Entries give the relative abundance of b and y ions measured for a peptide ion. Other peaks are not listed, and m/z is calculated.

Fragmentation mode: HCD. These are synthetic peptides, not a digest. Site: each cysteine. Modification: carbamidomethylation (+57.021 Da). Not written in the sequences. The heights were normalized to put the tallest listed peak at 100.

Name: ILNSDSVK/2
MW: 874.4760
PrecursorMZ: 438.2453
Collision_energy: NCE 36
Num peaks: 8
147.113 47 y1+
227.175 20 b2+
246.181 22 y2+
333.213 48 y3+
448.240 20 y4+
535.272 38 y5+
649.315 100 y6+
762.399 58 y7+

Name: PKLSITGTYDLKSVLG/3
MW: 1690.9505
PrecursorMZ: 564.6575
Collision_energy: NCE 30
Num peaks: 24
189.123 86 y2+
226.155 25 b2+
270.181 5 b5++
320.705 4 b6++
339.239 14 b3+
399.740 5 b8++
426.271 10 b4+
447.750 5 y8++
503.319 40 y5+
538.785 14 b10++
539.355 13 b5+
616.403 45 y6+
640.403 21 b6+
659.374 24 b12++
697.424 22 b7+
702.890 52 b13++
731.430 69 y7+
752.424 100 b14++
798.472 55 b8+
808.967 8 b15++
894.493 31 y8+
961.535 7 b9+
1076.562 17 b10+
1189.646 21 b11+

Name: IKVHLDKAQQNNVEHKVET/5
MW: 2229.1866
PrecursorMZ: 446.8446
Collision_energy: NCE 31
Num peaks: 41
120.066 100 y1+
239.660 8 b4++
242.186 13 b2+
296.202 2 b5++
307.169 20 y5++
341.255 6 b3+
345.210 1 b9+++
353.716 4 b6++
371.690 4 y6++
387.896 2 b10+++
417.763 2 b7++
421.224 9 y7++
425.910 10 b11+++
463.925 18 b12+++
466.232 1 y12+++
476.271 34 y4+
478.246 6 y8++
478.314 15 b4+
508.930 3 y13+++
517.311 4 b9++
535.267 6 y9++
547.273 6 y14+++
581.341 6 b10++
584.967 13 y15+++
585.648 12 b15+++
599.297 4 y10++
613.330 35 y5+
628.346 3 b16+++
630.654 14 y16+++
638.362 11 b11++
663.326 2 y11++
663.676 3 y17+++
695.383 12 b12++
698.844 3 y12++
742.373 13 y6+
762.892 1 y13++
809.439 2 b14++
820.405 2 y14++
841.441 2 y7+
876.947 2 y15++
877.968 2 b15++

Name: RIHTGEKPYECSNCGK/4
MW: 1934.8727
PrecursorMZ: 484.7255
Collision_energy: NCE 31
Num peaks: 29
147.113 40 y1+
204.134 79 y2+
254.653 23 b4++
270.192 41 b2+
347.685 16 b6++
363.139 11 y6++
364.165 65 y3+
404.544 14 b10+++
407.251 89 b3+
411.733 13 b7++
457.887 10 b11+++
478.208 39 y4+
524.912 9 b13+++
541.791 8 b9++
557.718 14 y9++
565.240 91 y5+
578.256 13 b14+++
606.312 19 b10++
686.327 14 b11++
694.363 21 b6+
714.798 36 y12++
725.271 100 y6+
729.843 7 b12++
765.322 27 y13++
786.865 9 b13++
822.458 12 b7+
854.313 30 y7+
1017.376 9 y8+
1114.429 32 y9+

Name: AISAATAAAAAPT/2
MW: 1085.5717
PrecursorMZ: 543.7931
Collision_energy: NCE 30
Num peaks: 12
120.066 2 y1+
185.128 8 b2+
217.118 100 y2+
272.160 3 b3+
288.155 6 y3+
343.198 1 b4+
414.235 2 b5+
515.282 2 b6+
586.320 2 b7+
657.357 4 b8+
728.394 6 b9+
799.431 4 b10+

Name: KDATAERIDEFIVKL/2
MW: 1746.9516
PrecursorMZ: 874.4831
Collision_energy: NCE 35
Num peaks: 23
244.129 8 b2+
260.197 100 y2+
315.166 4 b3+
359.265 20 y3+
472.349 2 y4+
500.757 14 b9++
565.278 32 b10++
616.294 12 b6+
619.418 2 y5+
638.812 88 b11++
695.354 44 b12++
744.888 12 b13++
748.460 2 y6+
752.922 4 y13++
772.395 8 b7+
808.936 4 b14++
885.479 4 b8+
1000.506 22 b9+
1129.548 24 b10+
1276.617 30 b11+
1389.701 24 b12+
1433.800 6 y12+
1488.769 10 b13+